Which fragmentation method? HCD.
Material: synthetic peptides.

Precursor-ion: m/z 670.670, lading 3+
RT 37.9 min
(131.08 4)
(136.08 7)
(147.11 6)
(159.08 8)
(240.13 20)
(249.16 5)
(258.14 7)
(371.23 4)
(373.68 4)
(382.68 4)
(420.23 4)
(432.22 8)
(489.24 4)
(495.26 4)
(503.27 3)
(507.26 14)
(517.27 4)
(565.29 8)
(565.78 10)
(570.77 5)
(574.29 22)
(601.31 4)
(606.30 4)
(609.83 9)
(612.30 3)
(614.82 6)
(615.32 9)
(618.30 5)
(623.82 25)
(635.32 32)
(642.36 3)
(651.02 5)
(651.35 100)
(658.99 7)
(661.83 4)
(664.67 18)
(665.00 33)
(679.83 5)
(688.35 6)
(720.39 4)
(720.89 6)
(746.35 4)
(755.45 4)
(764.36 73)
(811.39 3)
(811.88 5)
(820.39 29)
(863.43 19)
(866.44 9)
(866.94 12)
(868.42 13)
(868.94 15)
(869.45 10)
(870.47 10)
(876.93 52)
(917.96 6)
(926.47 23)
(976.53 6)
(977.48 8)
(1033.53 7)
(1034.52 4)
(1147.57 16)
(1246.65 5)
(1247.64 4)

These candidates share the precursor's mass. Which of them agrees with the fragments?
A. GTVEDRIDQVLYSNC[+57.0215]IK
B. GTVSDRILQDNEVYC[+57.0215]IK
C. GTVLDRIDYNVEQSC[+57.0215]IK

Option C.

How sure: 99%
Fragment assignments: a2 (131.08) | imm. Y (136.08) | y1 (147.11) | b2 (159.08) | b3-H2O (240.13) | b3 (258.14) | b4 (371.23) | y6-H2O++ (373.68) | y6++ (382.68) | y3 (420.23) | y7++ (432.22) | y8++ (489.24) | y4 (507.26) | b9++ (517.27) | b10-H2O++ (565.29) | b10-NH3++ (565.78) | y9++ (570.77) | b10++ (574.29) | b11-H2O++ (614.82) | b11-NH3++ (615.32) | b11++ (623.82) | y5 (635.32) | b6 (642.36) | p-H2O+++ (664.67) | p-NH3+++ (665.00) | b12-NH3++ (679.83) | b12++ (688.35) | y6-H2O (746.35) | b7 (755.45) | y6 (764.36) | y13-H2O++ (811.39) | y13-NH3++ (811.88) | y13++ (820.39) | y7 (863.43) | y14-NH3++ (868.42) | b8 (870.47) | y14++ (876.93) | y15-NH3++ (917.96) | y15++ (926.47) | y8 (977.48) | b9 (1033.53) | b10 (1147.57) | b11 (1246.65)